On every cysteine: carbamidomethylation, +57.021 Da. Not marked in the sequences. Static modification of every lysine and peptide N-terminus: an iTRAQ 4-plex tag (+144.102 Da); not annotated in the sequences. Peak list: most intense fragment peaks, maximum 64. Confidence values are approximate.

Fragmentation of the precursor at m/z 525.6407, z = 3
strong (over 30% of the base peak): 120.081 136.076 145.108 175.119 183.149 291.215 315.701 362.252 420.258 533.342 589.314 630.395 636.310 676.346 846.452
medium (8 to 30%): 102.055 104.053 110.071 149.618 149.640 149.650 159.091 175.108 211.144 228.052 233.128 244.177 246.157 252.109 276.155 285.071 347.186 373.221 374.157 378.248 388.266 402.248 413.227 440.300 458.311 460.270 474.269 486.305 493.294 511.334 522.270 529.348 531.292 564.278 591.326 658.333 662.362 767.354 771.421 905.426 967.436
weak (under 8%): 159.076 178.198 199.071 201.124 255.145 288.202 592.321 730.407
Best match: AMLESIGVPLEK
Confidence in the match: 99%
Formula: C65[13C]6H123N15[15N]2O20S; Calculated mass: 1573.8993 Da; Share of listed intensity explained: 44%; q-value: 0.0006; Organism: Mus musculus
What each peak is: 291.22 [y1], 420.26 [y2], 533.34 [y3], 630.40 [y4], 315.70 [y4++], 347.19 [b2], 460.27 [b3], 589.31 [b4], 676.35 [b5], 846.45 [b7], 402.25 [y2-H2O], 658.33 [b5-H2O], 771.42 [b6-H2O], 102.06 [imm E], 104.05 [imm M], 145.11 [intact tag]

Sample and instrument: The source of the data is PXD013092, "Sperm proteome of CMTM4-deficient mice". This sample is of Mus musculus origin. Recorded for this sample: material: sperm; itraq mix: Cmtm4 knockout and wild type. The digest was prepared with trypsin. These spectra were measured on Q Exactive.